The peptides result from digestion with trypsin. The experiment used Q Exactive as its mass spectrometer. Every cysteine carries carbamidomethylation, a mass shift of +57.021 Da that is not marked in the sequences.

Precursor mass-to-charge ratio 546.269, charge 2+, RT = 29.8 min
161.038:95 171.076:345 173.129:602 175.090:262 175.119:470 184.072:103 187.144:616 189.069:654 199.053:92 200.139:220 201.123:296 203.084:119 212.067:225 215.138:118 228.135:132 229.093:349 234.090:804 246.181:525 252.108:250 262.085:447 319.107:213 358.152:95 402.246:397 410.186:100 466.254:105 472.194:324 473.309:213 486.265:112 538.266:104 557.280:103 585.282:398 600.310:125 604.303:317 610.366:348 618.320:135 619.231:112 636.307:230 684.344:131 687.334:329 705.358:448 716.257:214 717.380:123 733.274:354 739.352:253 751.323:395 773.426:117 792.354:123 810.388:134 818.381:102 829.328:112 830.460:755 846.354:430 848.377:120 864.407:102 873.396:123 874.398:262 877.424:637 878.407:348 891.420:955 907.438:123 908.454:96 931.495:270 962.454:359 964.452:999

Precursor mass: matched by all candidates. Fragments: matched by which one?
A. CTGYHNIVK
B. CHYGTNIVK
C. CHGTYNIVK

Which one? A, CTGYHNIVK. Matched b and y ions stand at 12 for A, 7 for B and 7 for C.

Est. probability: 99%
Matched peaks: 234.090 a(2); 246.181 y(2); 262.085 b(2); 319.107 b(3); 358.152 int GYH; 466.254 y(8)^2; 472.194 int GYHN; 473.309 y(4); 610.366 y(5); 619.231 b(5); 733.274 b(6); 773.426 y(6); 829.328 b(7)-NH3; 830.460 y(7); 846.354 b(7); 931.495 y(8)